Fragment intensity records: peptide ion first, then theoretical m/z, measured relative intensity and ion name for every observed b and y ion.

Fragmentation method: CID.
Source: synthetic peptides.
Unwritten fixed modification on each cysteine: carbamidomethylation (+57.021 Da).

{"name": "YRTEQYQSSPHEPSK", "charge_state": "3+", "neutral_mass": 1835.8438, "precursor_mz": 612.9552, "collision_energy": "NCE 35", "mass": [1506.661, 1377.618, 1240.559, 1159.538, 1143.506, 1056.474, 996.474, 969.442, 868.416, 845.876, 841.384, 837.398, 802.360, 781.384, 759.347, 753.834, 694.352, 689.313, 678.321, 644.302, 597.299, 580.273, 572.257, 550.262, 528.741, 498.741, 485.225, 460.240, 434.712, 421.219, 421.196, 391.196, 347.680, 339.664, 331.198, 320.172, 299.153, 234.145, 230.624, 211.113], "I": [0.01, 0.01, 0.01, 0.02, 0.10, 0.05, 0.06, 0.11, 0.62, 0.14, 0.24, 0.17, 0.08, 0.25, 0.03, 1.00, 0.56, 0.12, 0.44, 0.02, 0.21, 0.18, 0.12, 0.17, 0.09, 0.04, 0.17, 0.10, 0.07, 0.13, 0.13, 0.04, 0.17, 0.05, 0.37, 0.05, 0.06, 0.05, 0.01, 0.01], "label": ["b12", "b11", "b10", "y10", "b9", "b8", "y9", "b7", "y8", "b14++", "b6", "y14++", "b13++", "y7", "y13++", "b12++", "y6", "b11++", "b5", "y11++", "y5", "y10++", "b9++", "b4", "b8++", "y9++", "b7++", "y4", "y8++", "b3", "b6++", "y7++", "y6++", "b5++", "y3", "b2", "y5++", "y2", "y4++", "b3++"]}

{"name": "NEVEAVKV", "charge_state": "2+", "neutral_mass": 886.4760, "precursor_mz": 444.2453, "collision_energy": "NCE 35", "mass": [773.440, 770.404, 644.398, 642.309, 545.329, 543.241, 472.204, 416.287, 387.224, 385.706, 345.250, 343.161, 322.703, 273.168, 246.181, 244.093], "I": [0.02, 0.16, 1.00, 0.58, 0.48, 0.08, 0.05, 0.14, 0.03, 0.27, 0.07, 0.30, 0.01, 0.01, 0.44, 0.48], "label": ["y7", "b7", "y6", "b6", "y5", "b5", "b4", "y4", "y7++", "b7++", "y3", "b3", "y6++", "y5++", "y2", "b2"]}

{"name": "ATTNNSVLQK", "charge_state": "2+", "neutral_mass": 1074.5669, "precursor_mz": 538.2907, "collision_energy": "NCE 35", "mass": [929.469, 903.489, 802.442, 801.410, 688.399, 688.326, 589.258, 574.356, 502.772, 502.226, 487.324, 452.248, 388.255, 388.183, 275.171, 274.140, 173.092], "I": [0.25, 0.51, 0.21, 0.09, 0.33, 0.33, 0.08, 0.28, 0.32, 0.32, 0.16, 1.00, 0.50, 0.50, 0.08, 0.02, 0.05], "label": ["b9", "y8", "y7", "b8", "y6", "b7", "b6", "y5", "y9++", "b5", "y4", "y8++", "y3", "b4", "y2", "b3", "b2"]}

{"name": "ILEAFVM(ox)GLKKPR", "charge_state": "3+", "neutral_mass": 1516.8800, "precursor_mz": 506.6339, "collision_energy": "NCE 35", "mass": [1118.628, 990.533, 944.571, 877.449, 845.503, 820.427, 702.905, 698.467, 673.392, 672.391, 646.363, 641.446, 623.865, 581.842, 574.324, 546.323, 528.362, 472.789, 427.255, 423.255, 400.267, 356.218, 349.737, 321.227, 272.172, 264.684, 227.175, 175.119], "I": [0.01, 0.01, 0.01, 0.01, 0.01, 0.01, 0.25, 0.01, 0.05, 0.01, 1.00, 0.01, 0.01, 0.18, 0.01, 0.09, 0.01, 0.05, 0.02, 0.01, 0.01, 0.03, 0.01, 0.01, 0.01, 0.01, 0.16, 0.01], "label": ["b10", "b9", "y8", "b8", "y7", "b7", "y12++", "y6", "b6", "b12++", "y11++", "y5", "b11++", "y10++", "b5", "y9++", "y4", "y8++", "b4", "y7++", "y3", "b3", "y6++", "y5++", "y2", "y4++", "b2", "y1"]}

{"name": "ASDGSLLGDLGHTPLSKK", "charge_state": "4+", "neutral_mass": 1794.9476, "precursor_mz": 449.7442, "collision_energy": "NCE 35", "mass": [867.505, 819.446, 816.373, 810.483, 761.933, 733.422, 701.346, 689.906, 673.424, 661.323, 644.325, 633.364, 576.822, 575.644, 572.377, 562.273, 548.311, 546.633, 531.241, 508.291, 490.798, 489.284, 475.324, 434.256, 422.579, 418.157, 384.884, 365.877, 362.240, 337.216, 331.125, 327.534, 289.840, 286.692, 275.208, 274.103, 270.833, 238.166, 225.146, 191.464, 159.113, 159.076, 147.113, 138.108], "I": [0.01, 0.01, 0.02, 0.01, 0.02, 0.01, 0.01, 0.01, 0.01, 0.01, 0.04, 0.16, 1.00, 0.12, 0.02, 0.04, 0.18, 0.33, 0.18, 0.06, 0.12, 0.02, 0.01, 0.18, 0.20, 0.04, 0.21, 0.04, 0.01, 0.01, 0.01, 0.02, 0.01, 0.01, 0.01, 0.01, 0.01, 0.01, 0.01, 0.01, 0.02, 0.02, 0.01, 0.01], "label": ["y8", "y16++", "b9", "y7", "y15++", "y14++", "b8", "y13++", "y6", "b14++", "b7", "y12++", "y11++", "y17+++", "y5", "b12++", "y10++", "y16+++", "b6", "y15+++", "y9++", "y14+++", "y4", "y8++", "y12+++", "b5", "y11+++", "y10+++", "y3", "y6++", "b4", "y9+++", "y8+++", "y5++", "y2", "b3", "y7+++", "y4++", "y6+++", "y5+++", "y4+++", "b2", "y1", "y2++"]}

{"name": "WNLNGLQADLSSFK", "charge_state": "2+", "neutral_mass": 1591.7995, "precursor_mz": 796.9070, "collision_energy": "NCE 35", "mass": [1446.701, 1406.727, 1299.633, 1292.684, 1212.601, 1179.600, 1125.569, 1065.557, 1012.485, 1008.536, 897.458, 895.452, 826.421, 767.393, 703.867, 698.362, 696.356, 646.846, 590.304, 585.278, 581.329, 533.282, 528.257, 468.245, 448.230, 414.214, 381.213, 301.130, 294.181], "I": [0.04, 0.06, 0.03, 0.64, 0.03, 0.92, 0.08, 0.86, 0.14, 0.28, 0.08, 1.00, 0.10, 0.76, 0.05, 0.19, 0.35, 0.38, 0.02, 0.05, 0.30, 0.01, 0.11, 0.31, 0.01, 0.16, 0.16, 0.28, 0.05], "label": ["b13", "y13", "b12", "y12", "b11", "y11", "b10", "y10", "b9", "y9", "b8", "y8", "b7", "y7", "y13++", "b6", "y6", "y12++", "y11++", "b5", "y5", "y10++", "b4", "y4", "y8++", "b3", "y3", "b2", "y2"]}

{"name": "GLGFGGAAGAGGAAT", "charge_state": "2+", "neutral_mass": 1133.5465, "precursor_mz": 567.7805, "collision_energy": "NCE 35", "mass": [1077.532, 1015.496, 964.448, 944.458, 907.427, 873.421, 816.400, 760.358, 759.378, 703.337, 688.341, 646.315, 631.320, 575.278, 560.283, 504.241, 489.246, 447.220, 432.224, 376.183, 375.203, 319.161, 262.140, 228.134, 191.103, 171.113], "I": [0.01, 1.00, 0.02, 0.63, 0.10, 0.09, 0.14, 0.47, 0.61, 0.19, 0.14, 0.12, 0.62, 0.14, 0.25, 0.63, 0.14, 0.14, 0.14, 0.24, 0.19, 0.03, 0.04, 0.07, 0.09, 0.01], "label": ["y14", "b14", "y13", "b13", "y12", "b12", "b11", "y11", "b10", "y10", "b9", "y9", "b8", "y8", "b7", "y7", "b6", "y6", "b5", "y5", "b4", "y4", "y3", "b3", "y2", "b2"]}

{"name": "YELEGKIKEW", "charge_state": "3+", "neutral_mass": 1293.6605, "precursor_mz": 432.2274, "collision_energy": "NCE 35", "mass": [961.535, 889.478, 833.440, 760.435, 720.356, 703.414, 592.261, 575.319, 566.306, 545.793, 535.240, 501.785, 481.271, 462.235, 445.243, 417.224, 406.197, 380.721, 352.211, 334.140, 293.113, 288.163, 205.097], "I": [0.01, 0.01, 0.01, 0.03, 0.01, 0.01, 0.01, 0.06, 0.39, 0.11, 0.06, 1.00, 0.01, 0.03, 0.04, 0.13, 0.05, 0.48, 0.02, 0.01, 0.22, 0.01, 0.08], "label": ["b8", "y7", "b7", "y6", "b6", "y5", "b5", "y4", "y9++", "b9++", "b4", "y8++", "b8++", "y3", "y7++", "b7++", "b3", "y6++", "y5++", "y2", "b2", "y4++", "y1"]}

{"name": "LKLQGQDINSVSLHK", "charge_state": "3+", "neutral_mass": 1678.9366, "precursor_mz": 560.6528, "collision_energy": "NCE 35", "mass": [1197.622, 1097.595, 1012.542, 1010.563, 897.515, 896.520, 784.431, 783.436, 767.423, 719.886, 670.388, 668.409, 663.344, 642.351, 599.315, 583.356, 549.301, 540.350, 484.288, 483.329, 449.261, 397.256, 392.719, 392.222, 355.270, 335.698, 292.182, 284.172, 270.679, 242.186, 242.168, 199.132, 178.139], "I": [0.01, 0.01, 0.03, 0.01, 0.03, 0.05, 0.21, 0.24, 0.07, 1.00, 0.06, 0.04, 0.04, 0.01, 0.07, 0.15, 0.25, 0.03, 0.09, 0.03, 0.14, 0.07, 0.05, 0.05, 0.03, 0.06, 0.01, 0.04, 0.01, 0.12, 0.12, 0.02, 0.01], "label": ["y11", "b10", "y9", "b9", "y8", "b8", "y7", "b7", "b14++", "y13++", "y6", "b6", "y12++", "b12++", "y11++", "y5", "b10++", "b5", "y4", "b4", "y8++", "y3", "y7++", "b7++", "b3", "y6++", "y5++", "y2", "b5++", "b2", "b4++", "y3++", "b3++"]}

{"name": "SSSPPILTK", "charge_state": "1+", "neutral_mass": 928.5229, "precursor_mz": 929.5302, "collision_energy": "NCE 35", "mass": [842.498, 783.425, 755.466, 682.377, 668.434, 571.381, 569.293, 474.329, 456.209, 361.245, 359.156, 262.103], "I": [0.02, 0.14, 0.25, 0.22, 1.00, 0.08, 0.08, 0.01, 0.01, 0.07, 0.01, 0.01], "label": ["y8", "b8", "y7", "b7", "y6", "y5", "b6", "y4", "b5", "y3", "b4", "b3"]}

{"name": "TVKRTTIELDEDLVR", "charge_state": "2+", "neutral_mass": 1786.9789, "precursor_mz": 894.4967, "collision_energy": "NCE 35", "mass": [1613.875, 1587.870, 1514.806, 1459.775, 1401.722, 1303.674, 1286.695, 1202.626, 1157.652, 1101.579, 1042.625, 988.495, 929.541, 859.452, 843.973, 807.441, 800.499, 794.439, 757.907, 746.368, 730.391, 701.365, 687.415, 652.341, 631.341, 601.817, 586.367, 579.330, 551.293, 521.816, 502.298, 485.319, 465.274, 400.753, 387.271, 329.218, 274.187], "I": [0.19, 0.01, 0.04, 0.01, 0.62, 0.27, 0.20, 0.13, 1.00, 0.09, 0.07, 0.15, 0.23, 0.26, 0.02, 0.03, 0.05, 0.06, 0.04, 0.09, 0.12, 0.12, 0.01, 0.01, 0.89, 0.01, 0.02, 0.02, 0.03, 0.01, 0.17, 0.06, 0.01, 0.01, 0.50, 0.01, 0.01], "label": ["b14", "y13", "b13", "y12", "b12", "y11", "b11", "y10", "b10", "y9", "b9", "y8", "b8", "y7", "y14++", "b14++", "b7", "y13++", "b13++", "y6", "y12++", "b12++", "b6", "y11++", "y5", "y10++", "b5", "b10++", "y9++", "b9++", "y4", "b4", "b8++", "b7++", "y3", "b3", "y2"]}

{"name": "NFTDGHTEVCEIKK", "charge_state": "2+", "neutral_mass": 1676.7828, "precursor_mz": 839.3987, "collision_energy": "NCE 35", "mass": [1531.685, 1416.679, 1403.590, 1315.631, 1290.505, 1200.604, 1161.463, 1143.583, 1006.524, 1001.432, 905.476, 902.364, 782.377, 776.433, 773.321, 766.346, 708.843, 702.298, 677.365, 672.274, 658.319, 645.756, 600.806, 581.235, 572.295, 535.215, 517.334, 503.766, 501.220, 478.193, 453.242, 388.292, 363.166, 275.208, 262.119], "I": [0.16, 0.19, 0.35, 0.20, 0.20, 0.56, 0.18, 0.46, 0.39, 0.24, 0.27, 0.27, 0.87, 0.60, 0.38, 0.47, 1.00, 0.19, 0.46, 0.28, 0.10, 0.25, 0.39, 0.12, 0.10, 0.09, 0.06, 0.10, 0.08, 0.11, 0.07, 0.13, 0.03, 0.07, 0.08], "label": ["b13", "y12", "b12", "y11", "b11", "y10", "b10", "y9", "y8", "b9", "y7", "b8", "y13++", "y6", "b7", "b13++", "y12++", "b12++", "y5", "b6", "y11++", "b11++", "y10++", "b10++", "y9++", "b5", "y4", "y8++", "b9++", "b4", "y7++", "y3", "b3", "y2", "b2"]}

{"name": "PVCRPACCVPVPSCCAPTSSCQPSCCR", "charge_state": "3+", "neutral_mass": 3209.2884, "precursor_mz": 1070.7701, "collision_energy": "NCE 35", "mass": [1914.702, 1871.784, 1817.649, 1800.747, 1730.617, 1640.716, 1570.587, 1557.125, 1518.596, 1507.591, 1480.686, 1427.576, 1410.556, 1393.654, 1358.565, 1339.519, 1296.601, 1266.523, 1265.480, 1242.466, 1202.493, 1197.533, 1185.465, 1141.418, 1122.478, 1105.449, 1100.480, 1055.915, 1054.386, 1035.446, 1007.389, 1001.411, 967.354, 957.855, 936.396, 909.328, 900.877, 865.812, 841.381, 820.862, 807.324, 785.797, 740.846, 705.782, 697.331, 681.350, 679.265, 670.263, 648.804, 621.737, 610.313, 599.270, 582.212, 571.213, 550.744, 513.260, 501.209, 495.180, 484.181, 421.194, 404.165, 357.159, 341.179, 335.150], "I": [0.09, 0.04, 0.01, 0.01, 0.01, 0.01, 0.02, 0.01, 0.01, 0.02, 0.01, 0.01, 0.05, 0.01, 0.02, 0.23, 0.52, 0.24, 0.01, 0.01, 0.03, 0.01, 0.01, 0.05, 0.03, 0.02, 0.21, 0.22, 0.05, 0.05, 0.01, 0.02, 0.05, 1.00, 0.18, 0.01, 0.03, 0.02, 0.01, 0.02, 0.04, 0.01, 0.01, 0.02, 0.01, 0.03, 0.22, 0.07, 0.06, 0.01, 0.01, 0.05, 0.01, 0.01, 0.03, 0.01, 0.02, 0.01, 0.01, 0.01, 0.01, 0.01, 0.01, 0.01], "label": ["y16", "b16", "y15", "b15", "y14", "b14", "y13", "y26++", "b26++", "y25++", "b13", "y24++", "y12", "b12", "b24++", "y11", "b11", "b22++", "y21++", "y10", "b21++", "b10", "y20++", "y9", "b20++", "y19++", "b9", "y18++", "y8", "b18++", "y17++", "b8", "y7", "y16++", "b16++", "y15++", "b15++", "y14++", "b7", "b14++", "y6", "y13++", "b13++", "y12++", "b12++", "b6", "y5", "y11++", "b11++", "y10++", "b5", "b10++", "y4", "y9++", "b9++", "b4", "b8++", "y3", "y7++", "b7++", "y6++", "b3", "b6++", "y2"]}

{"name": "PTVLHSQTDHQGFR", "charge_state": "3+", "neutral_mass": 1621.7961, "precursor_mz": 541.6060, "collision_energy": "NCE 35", "mass": [1325.635, 1212.550, 1116.543, 1075.492, 988.460, 979.484, 864.457, 860.401, 763.410, 763.379, 759.353, 724.849, 712.855, 663.321, 651.315, 644.326, 635.351, 622.805, 606.779, 558.775, 548.319, 538.249, 507.267, 494.733, 490.246, 432.732, 430.704, 411.260, 382.208, 380.180, 379.209, 322.667, 318.179, 298.176, 274.663, 254.137, 199.108, 190.108, 175.119], "I": [0.01, 0.01, 0.01, 0.08, 0.05, 0.10, 0.01, 0.12, 0.91, 0.91, 0.19, 0.05, 0.74, 1.00, 0.02, 0.23, 0.02, 0.07, 0.56, 0.05, 0.06, 0.01, 0.32, 0.03, 0.17, 0.02, 0.08, 0.11, 0.03, 0.06, 0.17, 0.29, 0.01, 0.15, 0.01, 0.02, 0.11, 0.01, 0.02], "label": ["y11", "y10", "b10", "y9", "y8", "b9", "b8", "y7", "b7", "y13++", "y6", "b13++", "y12++", "y11++", "b12++", "y5", "b6", "b11++", "y10++", "b10++", "b5", "y9++", "y4", "y8++", "b9++", "b8++", "y7++", "b4", "b7++", "y6++", "y3", "y5++", "b6++", "b3", "b5++", "y4++", "b2", "y3++", "y1"]}